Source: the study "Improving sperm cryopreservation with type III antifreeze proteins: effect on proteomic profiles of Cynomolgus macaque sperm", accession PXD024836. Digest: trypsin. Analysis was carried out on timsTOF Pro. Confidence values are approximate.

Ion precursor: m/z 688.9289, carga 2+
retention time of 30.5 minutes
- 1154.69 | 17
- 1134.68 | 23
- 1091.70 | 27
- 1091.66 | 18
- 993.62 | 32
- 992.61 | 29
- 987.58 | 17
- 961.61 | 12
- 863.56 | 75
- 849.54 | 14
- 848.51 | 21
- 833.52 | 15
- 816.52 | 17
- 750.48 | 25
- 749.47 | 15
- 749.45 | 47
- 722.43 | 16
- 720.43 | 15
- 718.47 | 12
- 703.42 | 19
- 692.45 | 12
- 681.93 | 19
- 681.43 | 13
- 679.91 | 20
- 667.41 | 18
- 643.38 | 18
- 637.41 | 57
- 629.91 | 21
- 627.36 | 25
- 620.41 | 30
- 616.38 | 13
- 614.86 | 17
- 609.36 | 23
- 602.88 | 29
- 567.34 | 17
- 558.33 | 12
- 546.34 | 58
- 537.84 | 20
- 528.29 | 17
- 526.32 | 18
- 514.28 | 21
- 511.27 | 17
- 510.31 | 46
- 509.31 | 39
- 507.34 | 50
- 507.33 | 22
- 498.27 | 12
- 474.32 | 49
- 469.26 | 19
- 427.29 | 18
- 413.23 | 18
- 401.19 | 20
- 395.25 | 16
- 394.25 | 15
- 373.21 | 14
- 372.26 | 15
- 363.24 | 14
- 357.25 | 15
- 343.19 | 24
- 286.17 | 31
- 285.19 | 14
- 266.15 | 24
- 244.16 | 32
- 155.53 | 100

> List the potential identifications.
1. TALVELLKHKPK (0.99)

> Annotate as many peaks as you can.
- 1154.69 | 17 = ?
- 1134.68 | 23 = ?
- 1091.70 | 27 = ?
- 1091.66 | 18 = y9
- 993.62 | 32 = y8 isotope
- 992.61 | 29 = y8
- 987.58 | 17 = b9-18
- 961.61 | 12 = ?
- 863.56 | 75 = y7
- 849.54 | 14 = ?
- 848.51 | 21 = ?
- 833.52 | 15 = ?
- 816.52 | 17 = ?
- 750.48 | 25 = y6
- 749.47 | 15 = ?
- 749.45 | 47 = ?
- 722.43 | 16 = b7-18
- 720.43 | 15 = ?
- 718.47 | 12 = ?
- 703.42 | 19 = ?
- 692.45 | 12 = ?
- 681.93 | 19 = ?
- 681.43 | 13 = ?
- 679.91 | 20 = precursor-18^2+
- 667.41 | 18 = ?
- 643.38 | 18 = ?
- 637.41 | 57 = y5
- 629.91 | 21 = ?
- 627.36 | 25 = b6
- 620.41 | 30 = ?
- 616.38 | 13 = ?
- 614.86 | 17 = ?
- 609.36 | 23 = b6-18
- 602.88 | 29 = y10^2+
- 567.34 | 17 = b10^2+
- 558.33 | 12 = b10-18^2+
- 546.34 | 58 = y9^2+
- 537.84 | 20 = ?
- 528.29 | 17 = ?
- 526.32 | 18 = ?
- 514.28 | 21 = b5
- 511.27 | 17 = ?
- 510.31 | 46 = ?
- 509.31 | 39 = y4
- 507.34 | 50 = internal LKHK
- 507.33 | 22 = ?
- 498.27 | 12 = ?
- 474.32 | 49 = ?
- 469.26 | 19 = ?
- 427.29 | 18 = ?
- 413.23 | 18 = internal ALVE
- 401.19 | 20 = ?
- 395.25 | 16 = ?
- 394.25 | 15 = internal KHK
- 373.21 | 14 = ?
- 372.26 | 15 = y3
- 363.24 | 14 = ?
- 357.25 | 15 = ?
- 343.19 | 24 = ?
- 286.17 | 31 = b3
- 285.19 | 14 = ?
- 266.15 | 24 = ?
- 244.16 | 32 = y2
- 155.53 | 100 = ?